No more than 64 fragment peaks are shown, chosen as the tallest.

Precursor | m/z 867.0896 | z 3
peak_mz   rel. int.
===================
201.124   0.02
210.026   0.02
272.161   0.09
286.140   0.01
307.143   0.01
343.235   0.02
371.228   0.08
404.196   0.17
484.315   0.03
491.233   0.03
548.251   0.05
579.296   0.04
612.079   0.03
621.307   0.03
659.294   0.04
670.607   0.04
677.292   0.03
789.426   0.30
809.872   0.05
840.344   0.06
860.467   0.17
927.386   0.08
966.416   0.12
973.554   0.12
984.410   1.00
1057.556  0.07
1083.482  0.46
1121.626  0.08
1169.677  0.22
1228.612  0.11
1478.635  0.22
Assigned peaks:
- 201.124: b2
- 272.161: b3
- 307.143: y2
- 343.235: a4
- 371.228: b4
- 404.196: y3
- 484.315: b5
- 491.233: y4
- 548.251: y5
- 659.294: y6-H2O
- 677.292: y6
- 840.344: y7
- 927.386: y8
- 966.416: y9-H2O
- 984.410: y9
- 1083.482: y10
- 1121.626: b12
- 1478.635: y13
Best candidate: SLAVIGPNANLAYTMVGSYEGSPC(+57.02)K
P(correct): 99%
Modified residues: carbamidomethylation on C24
Molecular formula: C113H179N29O37S2
Intensity explained: 69%
Backbone bonds with an ion: 14 of 24
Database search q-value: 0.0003
Observed mass: 2598.247 Da
Residues whose order the peaks leave open: S1-L2, G6-A12, Y13-M15, C24-K25

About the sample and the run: Digest: trypsin. The instrument was Q Exactive.